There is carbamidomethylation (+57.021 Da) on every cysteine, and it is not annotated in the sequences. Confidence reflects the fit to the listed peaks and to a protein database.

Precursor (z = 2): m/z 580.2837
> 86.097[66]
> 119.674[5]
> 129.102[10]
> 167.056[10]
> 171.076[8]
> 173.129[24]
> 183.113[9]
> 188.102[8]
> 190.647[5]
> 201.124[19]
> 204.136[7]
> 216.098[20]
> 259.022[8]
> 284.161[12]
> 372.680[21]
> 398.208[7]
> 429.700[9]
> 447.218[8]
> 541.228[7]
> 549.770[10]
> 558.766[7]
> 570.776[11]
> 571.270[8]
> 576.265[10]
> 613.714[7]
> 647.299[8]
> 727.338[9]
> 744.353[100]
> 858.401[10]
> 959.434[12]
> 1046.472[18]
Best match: ISTNPAENEGK
P(correct): 0.99
Next best: none
Molecular formula: C47H78N14O20
Precursor error: +1.0 ppm
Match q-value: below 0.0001
Observed mass: 1158.553 Da
Residues the ladder does not order: N8-E9, G10-K11
Ions assigned:
744.353 → y7
86.097 → immonium L/I
173.129 → a2
372.680 → y7(2+)
216.098 → int TN
201.124 → b2
1046.472 → y10
959.434 → y9
284.161 → b3-H2O
129.102 → y1-H2O
576.265 → y5
858.401 → y8
429.700 → y8(2+)
183.113 → b2-H2O
727.338 → y7-NH3
571.270 → precursor-H2O(2+)
447.218 → y4
188.102 → int TN-CO
647.299 → y6
398.208 → b4-H2O
541.228 → int PAENE
204.136 → y2

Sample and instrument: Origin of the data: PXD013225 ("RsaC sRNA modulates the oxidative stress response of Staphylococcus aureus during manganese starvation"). Sample organism: Staphylococcus aureus. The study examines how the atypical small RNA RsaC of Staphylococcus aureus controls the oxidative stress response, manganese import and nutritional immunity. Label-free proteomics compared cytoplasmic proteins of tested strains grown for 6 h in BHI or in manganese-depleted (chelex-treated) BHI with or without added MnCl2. The protease here was trypsin.